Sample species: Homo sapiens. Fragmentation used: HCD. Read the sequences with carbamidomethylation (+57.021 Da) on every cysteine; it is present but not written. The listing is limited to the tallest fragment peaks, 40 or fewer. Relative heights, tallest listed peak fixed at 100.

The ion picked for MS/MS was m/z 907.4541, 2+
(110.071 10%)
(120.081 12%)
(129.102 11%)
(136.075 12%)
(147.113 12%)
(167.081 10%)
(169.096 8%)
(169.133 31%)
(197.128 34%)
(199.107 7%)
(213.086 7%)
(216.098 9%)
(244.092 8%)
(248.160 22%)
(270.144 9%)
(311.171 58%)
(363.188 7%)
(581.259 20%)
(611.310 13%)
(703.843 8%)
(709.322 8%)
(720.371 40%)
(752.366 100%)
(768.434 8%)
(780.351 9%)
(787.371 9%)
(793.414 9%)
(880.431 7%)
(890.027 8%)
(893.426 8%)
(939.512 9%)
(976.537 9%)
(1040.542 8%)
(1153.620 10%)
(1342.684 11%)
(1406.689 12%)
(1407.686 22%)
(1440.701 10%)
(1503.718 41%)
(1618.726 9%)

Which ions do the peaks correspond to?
{"147.11": "y1 +K", "248.16": "y2 +T", "363.19": "y3 +D", "581.26": "y5 +AM[Oxidation]", "709.32": "y6 +Q", "780.35": "y7 +A", "893.43": "y8 +I", "1406.69": "y13", "703.84": "y13^2+", "1503.72": "y14 +P", "752.37": "y14^2+", "197.13": "b2 +PV", "311.17": "b3 +N", "129.10": "y1-18", "1342.68": "y13-64", "720.37": "y14-64^2+", "169.13": "a2"}

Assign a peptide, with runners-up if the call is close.
PVNPPSSLEIAQAM[Oxidation]DTK
Reliability: firm

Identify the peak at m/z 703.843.
Identity of m/z 703.843: y13^2+ - the last 13 residues (PSSLEIAQAMDTK), charge 2+.

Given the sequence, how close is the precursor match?
With a calculated m/z of 907.4537, the error comes to +0.5 ppm.

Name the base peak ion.
For m/z 752.366, the assignment is y14^2+: the last 14 residues (PPSSLEIAQAMDTK), charge 2+.